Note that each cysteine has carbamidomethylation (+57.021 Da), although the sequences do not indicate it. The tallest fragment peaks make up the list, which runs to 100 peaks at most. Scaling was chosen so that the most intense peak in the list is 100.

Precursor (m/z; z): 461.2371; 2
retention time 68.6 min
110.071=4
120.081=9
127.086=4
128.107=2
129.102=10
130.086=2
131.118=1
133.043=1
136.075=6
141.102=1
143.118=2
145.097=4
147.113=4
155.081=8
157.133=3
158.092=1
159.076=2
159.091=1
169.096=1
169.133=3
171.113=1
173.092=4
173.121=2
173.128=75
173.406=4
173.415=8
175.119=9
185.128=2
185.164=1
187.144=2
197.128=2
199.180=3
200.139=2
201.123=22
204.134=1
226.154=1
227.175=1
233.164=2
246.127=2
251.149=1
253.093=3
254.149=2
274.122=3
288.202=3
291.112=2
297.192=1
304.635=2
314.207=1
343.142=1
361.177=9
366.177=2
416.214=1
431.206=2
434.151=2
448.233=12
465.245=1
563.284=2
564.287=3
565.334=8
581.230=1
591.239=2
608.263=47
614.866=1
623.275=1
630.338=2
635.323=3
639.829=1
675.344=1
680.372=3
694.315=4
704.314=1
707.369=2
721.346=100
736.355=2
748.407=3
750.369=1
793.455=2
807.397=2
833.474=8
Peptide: SILCCLR
Probability: 0.98
Could also be: none
Monoisotopic mass: 920.4572 Da; Matched intensity: 64%; Backbone bonds with an ion: 5 of 6; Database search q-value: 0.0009; From protein: Prostaglandin E synthase 3 (PTGES3, Q15185); Species: Homo sapiens; Measured neutral mass: 920.460 Da; Residues the ladder does not order: S1-I2
Peaks accounted for: 175.119 is y1; 288.202 is y2; 448.233 is y3; 608.263 is y4; 304.635 is y4^2; 721.346 is y5; 361.177 is y5^2; 201.123 is b2; 314.207 is b3; 158.092 is y1-17; 431.206 is y3-17; 591.239 is y4-17; 704.314 is y5-17; 173.128 is a2; 199.180 is internal-IL-28; 227.175 is internal-IL; 246.127 is internal-LC-28; 274.122 is internal-LC; 434.151 is internal-LCC; 133.043 is imm. C(cam)

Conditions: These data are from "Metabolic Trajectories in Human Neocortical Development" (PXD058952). The biological material was derived from Homo sapiens. The enzyme used for digestion was trypsin. Mass spectrometer: Orbitrap Fusion. Fragmentation method: HCD.